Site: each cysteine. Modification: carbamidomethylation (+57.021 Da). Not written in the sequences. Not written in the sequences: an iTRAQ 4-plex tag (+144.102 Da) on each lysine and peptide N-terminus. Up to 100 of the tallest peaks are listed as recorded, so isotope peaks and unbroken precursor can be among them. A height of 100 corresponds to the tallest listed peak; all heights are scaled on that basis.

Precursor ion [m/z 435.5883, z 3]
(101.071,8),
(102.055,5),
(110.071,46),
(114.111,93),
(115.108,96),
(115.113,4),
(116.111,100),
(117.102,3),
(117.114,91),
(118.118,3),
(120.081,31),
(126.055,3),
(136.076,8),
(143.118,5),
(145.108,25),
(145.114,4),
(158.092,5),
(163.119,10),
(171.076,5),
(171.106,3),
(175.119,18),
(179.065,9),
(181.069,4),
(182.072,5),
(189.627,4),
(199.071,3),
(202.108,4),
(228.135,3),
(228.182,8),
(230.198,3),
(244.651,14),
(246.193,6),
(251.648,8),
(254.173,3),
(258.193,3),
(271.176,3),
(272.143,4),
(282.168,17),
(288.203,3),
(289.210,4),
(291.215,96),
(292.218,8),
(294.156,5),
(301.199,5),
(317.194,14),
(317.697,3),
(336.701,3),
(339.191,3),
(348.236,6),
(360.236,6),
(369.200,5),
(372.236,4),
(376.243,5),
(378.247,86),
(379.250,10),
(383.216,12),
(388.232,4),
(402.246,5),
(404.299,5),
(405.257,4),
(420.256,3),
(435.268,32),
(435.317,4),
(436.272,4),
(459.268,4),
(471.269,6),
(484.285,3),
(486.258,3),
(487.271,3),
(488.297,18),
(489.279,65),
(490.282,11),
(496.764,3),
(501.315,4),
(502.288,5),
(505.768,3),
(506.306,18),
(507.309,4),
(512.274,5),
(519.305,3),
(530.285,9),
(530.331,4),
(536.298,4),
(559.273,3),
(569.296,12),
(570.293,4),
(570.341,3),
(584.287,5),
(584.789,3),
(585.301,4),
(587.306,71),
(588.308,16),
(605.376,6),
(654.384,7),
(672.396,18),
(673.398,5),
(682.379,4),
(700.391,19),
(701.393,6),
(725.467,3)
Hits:
1. HTFGLVQSK: very high
PTMs: only the fixed ones
Chemical formula: C54[13C]6H97N15[15N]2O15
Calculated mass: 1303.7492 Da
Precursor error: -4.7 ppm
Share of listed intensity explained: 77%
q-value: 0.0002
Residues the ladder does not order: none
Peak annotations:
| m/z | ion |
|---|---|
| 101.07 | Imm-Q |
| 110.07 | Imm-H |
| 114.11 | reporter |
| 115.11 | reporter |
| 115.11 | reporter |
| 116.11 | reporter |
| 117.10 | reporter |
| 117.11 | reporter |
| 118.12 | reporter isotope |
| 120.08 | Imm-F |
| 145.11 | intact tag |
| 189.63 | y2^2+ |
| 228.14 | internal VQ |
| 244.65 | y3-18^2+ |
| 254.17 | a1 |
| 282.17 | b1 |
| 291.22 | y1 |
| 292.22 | y1 isotope |
| 294.16 | b4^2+ |
| 360.24 | y2-18 |
| 378.25 | y2 |
| 379.25 | y2 isotope |
| 383.22 | b2 |
| 488.30 | y3-18 |
| 489.28 | y3-17 |
| 490.28 | y3-17 isotope |
| 502.29 | a3 |
| 506.31 | y3 |
| 507.31 | y3 isotope |
| 512.27 | b3-18 |
| 530.29 | b3 |
| 569.30 | b4-18 |
| 587.31 | b4 |
| 588.31 | b4 isotope |
| 605.38 | y4 |
| 672.40 | a5 |
| 673.40 | a5 isotope |
| 682.38 | b5-18 |
| 700.39 | b5 |
| 701.39 | b5 isotope |

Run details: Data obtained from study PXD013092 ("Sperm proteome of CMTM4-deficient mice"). Sampled organism(s): Mus musculus. The sample: material: sperm; itraq mix: Cmtm4 knockout and wild type. The enzyme used for digestion was trypsin. Recorded on Q Exactive.